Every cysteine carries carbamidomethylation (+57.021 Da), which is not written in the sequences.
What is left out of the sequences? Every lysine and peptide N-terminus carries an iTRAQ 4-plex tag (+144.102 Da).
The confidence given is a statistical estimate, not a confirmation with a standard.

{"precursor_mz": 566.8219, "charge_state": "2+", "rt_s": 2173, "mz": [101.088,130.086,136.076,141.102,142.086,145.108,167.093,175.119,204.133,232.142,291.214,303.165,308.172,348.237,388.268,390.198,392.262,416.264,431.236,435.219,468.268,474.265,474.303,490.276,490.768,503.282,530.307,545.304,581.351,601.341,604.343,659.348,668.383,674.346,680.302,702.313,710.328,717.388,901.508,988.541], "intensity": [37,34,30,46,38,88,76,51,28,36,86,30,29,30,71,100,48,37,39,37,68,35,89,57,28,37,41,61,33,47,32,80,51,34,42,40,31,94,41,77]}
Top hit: SAINEVVTR
Assignment confidence: confident, 99%
Elemental formula: C45[13C]3H85N14[15N]O16 | Bond coverage: 5 of 8 | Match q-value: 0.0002 | Neutral mass: 1131.629 Da | Order not shown by the fragments: A2-I3, V6-T8
Peaks accounted for:
145.11 intact tag
175.12 y1
232.14 b1
388.27 a3
416.26 b3
474.30 y4
530.31 b4
659.35 b5
717.39 y6
901.51 y8

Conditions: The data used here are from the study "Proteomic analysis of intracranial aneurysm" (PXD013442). In terms of species, the sample is from Homo sapiens. Recorded for this sample: material: brain vessel tissue; groups in itraq mix: control and three intracranial aneurysm subgroups (pooled). The protease used was trypsin. Setup: LTQ Orbitrap, HCD.